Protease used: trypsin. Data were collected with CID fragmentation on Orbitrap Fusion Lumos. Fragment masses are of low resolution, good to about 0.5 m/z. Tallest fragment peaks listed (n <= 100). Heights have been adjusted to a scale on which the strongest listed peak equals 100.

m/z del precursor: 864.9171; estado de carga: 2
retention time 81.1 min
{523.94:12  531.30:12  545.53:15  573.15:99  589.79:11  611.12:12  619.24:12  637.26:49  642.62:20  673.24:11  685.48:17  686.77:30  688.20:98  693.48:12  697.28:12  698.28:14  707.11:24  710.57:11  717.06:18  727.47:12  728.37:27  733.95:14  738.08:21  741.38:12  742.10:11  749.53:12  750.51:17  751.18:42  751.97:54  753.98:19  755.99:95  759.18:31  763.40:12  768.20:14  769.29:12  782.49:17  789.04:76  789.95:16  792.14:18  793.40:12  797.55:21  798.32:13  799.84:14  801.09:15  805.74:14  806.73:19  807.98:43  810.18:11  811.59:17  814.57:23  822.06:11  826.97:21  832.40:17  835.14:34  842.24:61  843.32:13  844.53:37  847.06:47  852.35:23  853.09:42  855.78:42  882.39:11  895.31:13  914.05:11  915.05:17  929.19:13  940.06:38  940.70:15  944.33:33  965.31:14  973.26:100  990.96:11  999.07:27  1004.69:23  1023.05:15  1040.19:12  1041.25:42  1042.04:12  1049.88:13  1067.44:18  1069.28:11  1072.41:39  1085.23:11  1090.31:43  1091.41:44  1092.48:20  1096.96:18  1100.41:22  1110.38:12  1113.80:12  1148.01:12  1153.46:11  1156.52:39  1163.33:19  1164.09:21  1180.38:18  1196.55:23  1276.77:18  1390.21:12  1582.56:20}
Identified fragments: 573.15 -> y5, 688.20 -> y6, 789.04 -> y7, 973.26 -> y9, 1072.41 -> y10, 755.99 -> b7, 1041.25 -> b10, 1156.52 -> b11, 738.08 -> b7-H2O, 855.78 -> parent-H2O++, 789.95 -> y7 M+1
Sequence: EIDADIVLATDPDADR (90%)
Error: -1.0 ppm | Neutral mass: 1727.820 Da | Stretches of unproven order: E1-I6, L8-A9, P12-R16